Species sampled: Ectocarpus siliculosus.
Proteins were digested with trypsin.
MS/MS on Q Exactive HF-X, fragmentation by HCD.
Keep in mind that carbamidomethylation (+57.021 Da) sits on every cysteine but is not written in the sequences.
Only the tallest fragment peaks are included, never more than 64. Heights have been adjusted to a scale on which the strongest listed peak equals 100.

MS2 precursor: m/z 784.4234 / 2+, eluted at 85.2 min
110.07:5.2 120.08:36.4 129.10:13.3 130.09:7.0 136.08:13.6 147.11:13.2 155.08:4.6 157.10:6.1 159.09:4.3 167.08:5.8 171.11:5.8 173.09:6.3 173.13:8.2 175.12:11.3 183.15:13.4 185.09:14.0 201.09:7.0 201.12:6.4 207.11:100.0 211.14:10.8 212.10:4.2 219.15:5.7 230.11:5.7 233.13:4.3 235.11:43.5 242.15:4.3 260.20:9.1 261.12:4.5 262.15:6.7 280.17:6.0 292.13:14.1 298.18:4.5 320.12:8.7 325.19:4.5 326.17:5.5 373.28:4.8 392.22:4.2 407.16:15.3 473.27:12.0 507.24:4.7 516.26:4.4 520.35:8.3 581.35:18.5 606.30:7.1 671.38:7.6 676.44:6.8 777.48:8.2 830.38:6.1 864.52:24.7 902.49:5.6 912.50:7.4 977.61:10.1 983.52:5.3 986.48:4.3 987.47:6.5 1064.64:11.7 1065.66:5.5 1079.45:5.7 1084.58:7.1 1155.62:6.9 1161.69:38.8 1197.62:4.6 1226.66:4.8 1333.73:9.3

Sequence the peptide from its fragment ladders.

The precursor at m/z 784.4234, charge 2+, has a neutral mass of 1566.832 Da.

Starting from water plus a proton (19.018), the y series reads from the C-terminus:
y1 147.11: +128.09 = K
y2 260.20: +113.09 = L/I
y3 373.28: +113.08 = L/I
y4 520.35: +147.07 = F
y(n) 676.44: +156.09 = a gap, perhaps R, or G + V
y(n) 777.48: +101.04 = T
y(n) 864.52: +87.04 = S
y(n) 977.61: +113.09 = L/I
y(n) 1064.64: +87.03 = S
y(n) 1161.69: +97.05 = P
y(n) 1333.73: +172.04 = a gap, perhaps D + G
Step from the final y ion to the whole peptide (MH+): 234.11 = a gap, perhaps A + Y, or F + S, or H + P

b series, read from the N-terminus, beginning at a proton (1.007):
b2 235.11: +234.10 = a gap, perhaps A + Y, or F + S, or H + P
b3 292.13: +57.02 = G
b4 407.16: +115.03 = D

Reading, N- to C-terminus: [234.10]GDPSLST[156.09]FLLK (unresolved stretches are given as masses). L stands for leucine or isoleucine, which have the same mass.

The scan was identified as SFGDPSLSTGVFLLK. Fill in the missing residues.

Gap 234.10 -> SF (234.100)
Gap 156.09 -> GV (156.090)
Calculated mass 1566.829 Da; observed 1566.832 Da.

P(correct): 0.99
Assignments:
a2: 207.11
b2: 235.11
y11: 1161.69
imm(F): 120.08
y8: 864.52
y11^2+: 581.35
b4: 407.16
b3: 292.13
internal PS: 185.09
y1-18: 129.10
y1: 147.11
y10: 1064.64
y9: 977.61
y13: 1333.73
y2: 260.20
internal FGD: 320.12
y4: 520.35
y7: 777.48
internal SL-28: 173.13
y1-17: 130.09
y6: 676.44
internal SL: 201.12
internal GV: 157.10
internal PSL-18: 280.17
internal PS-18: 167.08
y3: 373.28
internal PSL: 298.18